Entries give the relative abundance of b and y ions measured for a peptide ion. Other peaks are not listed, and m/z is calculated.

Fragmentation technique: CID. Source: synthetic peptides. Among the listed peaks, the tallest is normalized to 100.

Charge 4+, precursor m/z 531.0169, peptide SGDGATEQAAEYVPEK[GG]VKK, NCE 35
260.088=4 "b3"
308.711=3 "y4^2"
314.531=1 "y7^3"
317.109=2 "b4"
368.885=1 "y8^3"
373.232=9 "y5^2"
374.276=4 "y3"
388.146=13 "b5"
421.758=14 "y6^2"
435.578=31 "y10^3"
459.258=25 "y11^3"
471.293=19 "y7^2"
489.194=8 "b6"
501.944=53 "y12^3"
544.958=4 "y13^3"
552.824=29 "y8^2"
578.640=15 "y14^3"
602.320=5 "y15^3"
616.414=3 "y4"
617.346=65 "y9^2"
618.237=56 "b7"
621.327=7 "y16^3"
652.864=100 "y10^2"
659.669=16 "y17^3"
678.676=5 "y18^3"
745.457=3 "y5"
746.295=23 "b8"
752.412=49 "y12^2"
817.332=18 "b9"
842.509=1 "y6"
867.457=2 "y14^2"
888.369=2 "b10"

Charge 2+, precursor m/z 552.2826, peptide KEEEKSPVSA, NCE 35
177.087=13 "y2"
258.145=8 "b2"
276.155=2 "y3"
373.208=20 "y4"
387.187=11 "b3"
414.709=4 "b7^2"
423.714=1 "y8^2"
460.240=20 "y5"
464.243=100 "b8^2"
507.759=50 "b9^2"
516.230=36 "b4"
588.335=12 "y6"
644.325=33 "b5"
717.378=23 "y7"
731.357=16 "b6"
828.410=10 "b7"
846.420=38 "y8"
927.478=35 "b8"
975.463=64 "y9"

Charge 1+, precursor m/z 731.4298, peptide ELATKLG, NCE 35
317.218=7 "y3"
415.219=11 "b4"
543.314=36 "b5"
656.398=100 "b6"

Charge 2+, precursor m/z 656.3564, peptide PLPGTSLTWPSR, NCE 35
211.144=2 "b2"
359.204=4 "y3"
545.283=4 "y4"
551.288=100 "y10^2"
607.830=2 "y11^2"
646.331=11 "y5"
759.415=3 "y6"
767.430=2 "b8"
846.447=2 "y7"
953.509=2 "b9"
1004.516=3 "y9"
1101.569=22 "y10"

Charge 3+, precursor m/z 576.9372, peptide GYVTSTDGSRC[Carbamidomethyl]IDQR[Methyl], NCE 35
221.092=13 "b2"
317.193=6 "y2"
320.160=12 "b3"
421.208=8 "b4"
431.222=1 "y6^2"
432.220=3 "y3"
503.248=20 "y8^2"
508.240=2 "b5"
512.738=2 "b10^2"
545.304=3 "y4"
560.762=5 "y9^2"
592.754=1 "b11^2"
609.288=1 "b6"
611.286=11 "y10^2"
649.296=4 "b12^2"
654.802=30 "y11^2"
705.335=100 "y5"
706.809=11 "b13^2"
724.315=1 "b7"
754.860=71 "y13^2"

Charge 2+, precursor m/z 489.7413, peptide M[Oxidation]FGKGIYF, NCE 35
166.086=42 "y1"
295.111=14 "b2"
329.150=62 "y2"
342.689=3 "y6^2"
352.133=1 "b3"
407.202=46 "b7^2"
416.224=5 "y7^2"
442.234=2 "y3"
480.228=75 "b4"
499.255=5 "y4"
627.350=2 "y5"
650.333=63 "b6"
684.372=38 "y6"
813.396=100 "b7"
831.440=5 "y7"

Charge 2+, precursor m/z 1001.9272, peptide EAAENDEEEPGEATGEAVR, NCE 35
345.224=4 "y3"
474.267=1 "y4"
531.289=7 "y5"
630.237=2 "b6"
632.336=10 "y6"
703.373=17 "y7"
759.279=2 "b7"
832.416=2 "y8"
866.369=3 "y16^2"
888.322=7 "b8"
889.437=4 "y9"
901.887=4 "y17^2"
986.490=100 "y10"
1017.364=11 "b9"
1115.533=22 "y11"
1244.575=8 "y12"
1300.481=7 "b12"
1371.518=5 "b13"
1373.618=5 "y13"
1472.566=4 "b14"
1488.645=3 "y14"
1602.688=3 "y15"
1658.630=2 "b16"
1828.736=3 "b18"

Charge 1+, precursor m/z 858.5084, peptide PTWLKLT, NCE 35
361.245=6 "y3"
385.187=14 "b3"
474.329=2 "y4"
498.271=27 "b4"
626.366=43 "b5"
660.408=4 "y5"
739.450=100 "b6"

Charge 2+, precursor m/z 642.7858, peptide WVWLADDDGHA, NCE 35
284.135=2 "y3"
286.155=20 "b2"
399.162=5 "y4"
472.234=20 "b3"
500.212=14 "y9^2"
514.189=7 "y5"
549.746=3 "y10^2"
585.318=33 "b4"
598.262=8 "b10^2"
629.216=19 "y6"
656.355=8 "b5"
700.253=57 "y7"
771.382=4 "b6"
813.337=37 "y8"
886.409=2 "b7"
999.417=100 "y9"
1001.436=6 "b8"
1098.485=3 "y10"

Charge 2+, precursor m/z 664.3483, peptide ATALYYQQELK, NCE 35
244.129=5 "b3"
260.197=6 "y2"
357.213=22 "b4"
389.239=10 "y3"
486.245=5 "y7^2"
517.298=20 "y4"
520.277=40 "b5"
542.787=7 "y8^2"
578.306=28 "y9^2"
628.830=5 "y10^2"
645.357=25 "y5"
683.340=10 "b6"
808.420=100 "y6"
811.398=12 "b7"
939.457=9 "b8"
971.483=95 "y7"
1068.500=10 "b9"
1084.567=18 "y8"
1155.604=9 "y9"
1181.584=20 "b10"

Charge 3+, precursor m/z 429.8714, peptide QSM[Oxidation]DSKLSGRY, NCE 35
216.098=3 "b2"
241.622=2 "y4^2"
298.164=7 "y5^2"
362.211=4 "y6^2"
363.133=2 "b3"
395.204=15 "y3"
405.727=100 "y7^2"
463.241=9 "y8^2"
478.160=6 "b4"
482.236=22 "y4"
536.758=3 "y9^2"
580.274=3 "y10^2"
595.320=10 "y5"

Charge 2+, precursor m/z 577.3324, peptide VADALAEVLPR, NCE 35
175.119=7 "y1"
272.172=97 "y2"
286.140=9 "b3"
342.706=2 "y6^2"
357.177=12 "b4"
385.256=86 "y3"
399.248=7 "y7^2"
434.766=2 "y8^2"
470.261=48 "b5"
484.324=43 "y4"
492.280=16 "y9^2"
527.798=9 "y10^2"
541.298=34 "b6"
613.367=45 "y5"
670.341=19 "b7"
684.404=93 "y6"
769.409=55 "b8"
797.488=26 "y7"
868.525=9 "y8"
882.493=100 "b9"
979.546=5 "b10"
983.552=16 "y9"

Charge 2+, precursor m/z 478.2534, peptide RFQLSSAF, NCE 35
166.086=41 "y1"
237.123=7 "y2"
324.155=9 "y3"
360.195=1 "b6^2"
395.714=22 "b7^2"
411.187=10 "y4"
432.235=7 "b3"
524.271=6 "y5"
545.319=13 "b4"
632.352=15 "b5"
652.330=1 "y6"
719.383=13 "b6"
790.421=100 "b7"

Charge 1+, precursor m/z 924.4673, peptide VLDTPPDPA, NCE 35
399.187=3 "y4"
429.234=2 "b4"
496.240=100 "y5"
526.287=6 "b5"
597.288=15 "y6"
712.315=3 "y7"
738.367=43 "b7"
835.420=2 "b8"